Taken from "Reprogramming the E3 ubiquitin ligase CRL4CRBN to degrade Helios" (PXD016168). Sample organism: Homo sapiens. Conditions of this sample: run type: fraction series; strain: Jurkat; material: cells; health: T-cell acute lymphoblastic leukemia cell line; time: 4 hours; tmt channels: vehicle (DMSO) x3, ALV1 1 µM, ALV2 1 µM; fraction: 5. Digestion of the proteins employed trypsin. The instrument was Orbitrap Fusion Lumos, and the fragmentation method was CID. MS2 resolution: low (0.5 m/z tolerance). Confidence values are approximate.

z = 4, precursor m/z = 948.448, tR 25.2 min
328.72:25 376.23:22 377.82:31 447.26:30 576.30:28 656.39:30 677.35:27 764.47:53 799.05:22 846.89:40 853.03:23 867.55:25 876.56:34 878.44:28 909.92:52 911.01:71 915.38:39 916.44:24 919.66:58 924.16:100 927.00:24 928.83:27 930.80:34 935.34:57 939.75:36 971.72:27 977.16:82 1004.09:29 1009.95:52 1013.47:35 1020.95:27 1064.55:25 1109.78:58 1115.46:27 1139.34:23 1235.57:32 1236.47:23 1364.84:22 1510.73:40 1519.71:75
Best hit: [TMT6plex]-K[TMT6plex]S[Phospho]PC[Carbamidomethyl]AGSTSLSHSPGC[Carbamidomethyl]SSTQGNGENSTEAK[TMT6plex], medium, 70% / another sequence or form, very low, 30%
Fragment matches:
924.16  precursor-H3PO4++++
977.16  y17++
764.47  y5
909.92  b22+++
1009.95  b25+++
1013.47  y28+++
876.56  b12++
1235.57  y10
377.82  b2++
656.39  b2-H3PO4
447.26  y2
1004.09  b25-H2O+++ or b25-NH3+++
878.44  y6
576.30  y3
1115.46  b28+++ or b18-H3PO4++
1020.95  y18++
928.83  y16++ or b23+++
677.35  y4
971.72  b24+++
1064.55  y8
328.72  b2-H3PO4++
867.55  b12-H2O++
1236.47  y10 13C
853.03  b20+++
1139.34  b29+++ or b6
376.23  y1
799.05  b11-H2O++